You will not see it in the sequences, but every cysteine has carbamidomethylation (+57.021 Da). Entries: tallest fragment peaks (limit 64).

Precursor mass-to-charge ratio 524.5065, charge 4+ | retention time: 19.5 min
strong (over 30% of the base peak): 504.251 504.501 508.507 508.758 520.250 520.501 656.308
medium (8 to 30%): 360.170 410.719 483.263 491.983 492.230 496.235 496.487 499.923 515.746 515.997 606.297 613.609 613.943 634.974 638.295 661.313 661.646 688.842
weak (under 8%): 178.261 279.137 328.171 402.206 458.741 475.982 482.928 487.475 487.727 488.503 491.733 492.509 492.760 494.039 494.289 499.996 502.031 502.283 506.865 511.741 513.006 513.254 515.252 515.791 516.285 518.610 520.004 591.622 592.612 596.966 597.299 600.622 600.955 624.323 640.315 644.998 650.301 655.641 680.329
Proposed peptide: KKERYDEIANEM[Oxidation]RHM[Oxidation]L
Assignment confidence: 0.90
Intensity explained: 54%
Fragment ions: y_2 (279.137); y_5-CH4SO++ (328.171); y_5++ (360.170); b_6-NH3++ (402.206); b_6++ (410.719); precursor-CH4SO++++ (508.507); precursor-CH4SO++++ iso1 (508.758); precursor-H2O++++ (520.004); precursor-NH3++++ (520.250); precursor-NH3++++ iso1 (520.501); b_14+++ (606.297); y_14+++ (613.609); y_14+++ iso1 (613.943); b_10++ (624.323); y_10++ (638.295); y_15+++ (656.308); b_11-NH3++ (680.329); b_11++ (688.842)

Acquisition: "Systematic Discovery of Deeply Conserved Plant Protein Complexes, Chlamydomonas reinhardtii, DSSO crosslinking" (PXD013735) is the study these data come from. Material from Chlamydomonas reinhardtii was analysed. The sample: run type: fraction series; strain: UTEX 90; material: whole-cell native extract; treatment: DSSO crosslinking (0.5 mM, 1 hour); extract: size exclusion chromatography fraction of native extract; fraction: SEC fraction 15. Peptides were produced with chymotrypsin as the protease. Run on Orbitrap Fusion Lumos, fragmented with CID.